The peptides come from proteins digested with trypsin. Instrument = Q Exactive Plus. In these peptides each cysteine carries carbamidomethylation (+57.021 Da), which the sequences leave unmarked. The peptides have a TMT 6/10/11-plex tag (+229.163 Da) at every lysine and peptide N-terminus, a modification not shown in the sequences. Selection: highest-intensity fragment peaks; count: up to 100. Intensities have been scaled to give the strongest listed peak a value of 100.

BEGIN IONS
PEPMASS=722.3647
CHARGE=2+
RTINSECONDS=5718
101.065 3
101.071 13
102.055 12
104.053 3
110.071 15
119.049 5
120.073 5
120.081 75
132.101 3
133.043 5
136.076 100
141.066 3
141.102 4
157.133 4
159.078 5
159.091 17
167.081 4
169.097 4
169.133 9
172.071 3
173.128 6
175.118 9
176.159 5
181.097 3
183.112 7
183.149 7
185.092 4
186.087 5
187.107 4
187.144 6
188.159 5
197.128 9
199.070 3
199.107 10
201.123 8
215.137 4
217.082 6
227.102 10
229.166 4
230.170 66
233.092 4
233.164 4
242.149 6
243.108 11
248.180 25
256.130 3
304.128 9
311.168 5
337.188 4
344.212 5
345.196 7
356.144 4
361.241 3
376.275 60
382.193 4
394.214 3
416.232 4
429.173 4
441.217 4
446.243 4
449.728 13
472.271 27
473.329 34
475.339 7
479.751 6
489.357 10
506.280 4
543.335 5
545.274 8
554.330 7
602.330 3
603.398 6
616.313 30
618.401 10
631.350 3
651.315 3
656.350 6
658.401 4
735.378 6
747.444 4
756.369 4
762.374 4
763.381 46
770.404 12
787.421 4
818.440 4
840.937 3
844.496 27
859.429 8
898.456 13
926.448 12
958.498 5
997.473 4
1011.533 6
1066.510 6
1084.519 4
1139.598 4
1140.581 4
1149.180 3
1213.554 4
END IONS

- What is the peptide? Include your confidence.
  * DAEAFYASEVL (firm, 99%)

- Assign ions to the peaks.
  y1 132.101; b1 345.196; b2 416.232; b3 545.274; b4 616.313; b5 763.381; b6 926.448; b7 997.473; b8 1084.519; b9 1213.554; b8-18 1066.510; imm E 102.055; imm F 120.081; imm Y 136.076; tag ion 230.170

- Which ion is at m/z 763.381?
  The signal at m/z 763.381 corresponds to b5, namely the first 5 residues (DAEAF), charge 1+.

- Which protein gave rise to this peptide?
  Serpin A3-7 (SERPINA3-7, A2I7N3), residues 153 to 163; number of other genes with the same peptide: 3.

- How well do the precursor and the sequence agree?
  From the calculated m/z, 722.3639, an error of +1.1 ppm follows.

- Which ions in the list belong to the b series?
  b1, b2, b3, b4, b5, b6, b7, b8 and b9.